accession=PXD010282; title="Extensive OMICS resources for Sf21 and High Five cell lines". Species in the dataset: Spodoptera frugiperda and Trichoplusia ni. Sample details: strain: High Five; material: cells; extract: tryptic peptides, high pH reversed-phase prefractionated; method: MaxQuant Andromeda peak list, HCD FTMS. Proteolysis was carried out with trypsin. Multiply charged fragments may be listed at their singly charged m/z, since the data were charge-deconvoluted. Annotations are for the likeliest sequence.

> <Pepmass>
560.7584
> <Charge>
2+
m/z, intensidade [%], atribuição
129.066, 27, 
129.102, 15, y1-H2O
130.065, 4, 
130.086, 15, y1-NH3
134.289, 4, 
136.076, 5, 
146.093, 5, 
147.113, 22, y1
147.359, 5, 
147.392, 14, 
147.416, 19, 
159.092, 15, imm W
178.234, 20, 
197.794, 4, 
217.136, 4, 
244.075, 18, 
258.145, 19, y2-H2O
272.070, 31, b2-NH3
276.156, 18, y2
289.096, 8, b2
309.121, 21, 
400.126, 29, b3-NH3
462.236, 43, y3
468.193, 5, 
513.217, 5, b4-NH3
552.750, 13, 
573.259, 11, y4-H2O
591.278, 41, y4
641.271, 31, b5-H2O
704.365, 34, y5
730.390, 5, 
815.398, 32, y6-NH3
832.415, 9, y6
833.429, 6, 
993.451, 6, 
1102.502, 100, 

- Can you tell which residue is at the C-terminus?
  Lysine (K)

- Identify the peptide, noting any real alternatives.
  1. QC[Carbamidomethyl]QLEWEK [firm, 99%]

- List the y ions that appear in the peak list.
  y1, y2, y3, y4, y5 and y6.

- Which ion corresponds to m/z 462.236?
  Peak at m/z 462.236, assigned y3: the last 3 residues (WEK), charge 1+.

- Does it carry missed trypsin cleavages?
  Count: 0.

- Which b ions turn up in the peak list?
  b2.